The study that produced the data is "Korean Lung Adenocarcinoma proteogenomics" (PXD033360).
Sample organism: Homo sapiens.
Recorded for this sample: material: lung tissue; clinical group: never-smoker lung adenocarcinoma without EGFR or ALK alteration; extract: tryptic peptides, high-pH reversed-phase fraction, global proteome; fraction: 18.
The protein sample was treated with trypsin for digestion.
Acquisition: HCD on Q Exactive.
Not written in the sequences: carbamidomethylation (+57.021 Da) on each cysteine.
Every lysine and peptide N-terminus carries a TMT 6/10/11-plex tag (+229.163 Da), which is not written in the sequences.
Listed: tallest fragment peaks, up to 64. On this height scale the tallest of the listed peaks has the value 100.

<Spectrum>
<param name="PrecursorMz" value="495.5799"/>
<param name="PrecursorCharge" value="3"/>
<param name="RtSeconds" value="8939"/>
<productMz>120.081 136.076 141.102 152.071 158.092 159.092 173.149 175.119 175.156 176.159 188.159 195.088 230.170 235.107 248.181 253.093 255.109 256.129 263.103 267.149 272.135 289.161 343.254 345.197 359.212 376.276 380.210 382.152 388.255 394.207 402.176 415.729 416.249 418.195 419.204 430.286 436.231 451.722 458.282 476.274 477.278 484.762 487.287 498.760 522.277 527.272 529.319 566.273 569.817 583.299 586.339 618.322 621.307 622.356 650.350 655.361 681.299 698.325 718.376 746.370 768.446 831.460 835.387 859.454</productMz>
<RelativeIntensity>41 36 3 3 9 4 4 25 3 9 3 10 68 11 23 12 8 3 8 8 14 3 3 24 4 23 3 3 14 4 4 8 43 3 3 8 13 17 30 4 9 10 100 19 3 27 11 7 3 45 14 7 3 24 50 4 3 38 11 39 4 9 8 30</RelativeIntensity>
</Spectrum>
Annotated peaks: 175.12 -> y1 | 289.16 -> y2 | 436.23 -> y3 | 583.30 -> y4 | 698.33 -> y5 | 835.39 -> y6 | 418.20 -> y6^2+ | 416.25 -> b1 | 487.29 -> b2 | 650.35 -> b3 | 394.21 -> b4^2+ | 451.72 -> b5^2+ | 158.09 -> y1-17 | 272.14 -> y2-17 | 419.20 -> y3-17 | 566.27 -> y4-17 | 681.30 -> y5-17 | 388.26 -> a1 | 622.36 -> a3 | 235.11 -> internal AY | 253.09 -> internal HD | 263.10 -> internal DF | 120.08 -> imm. F | 136.08 -> imm. Y | 159.09 -> imm. W | 230.17 -> intact tag
Proposed sequence: WAYHDFFNR [secure, 99%]
PTMs: only the fixed ones
Chemical formula: C69[13C]4H94N17[15N]O16
Error: -1.4 ppm
Bond coverage: 8 of 8
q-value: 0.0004
Source protein: Unconventional myosin-Vb (MYO5B, Q9ULV0)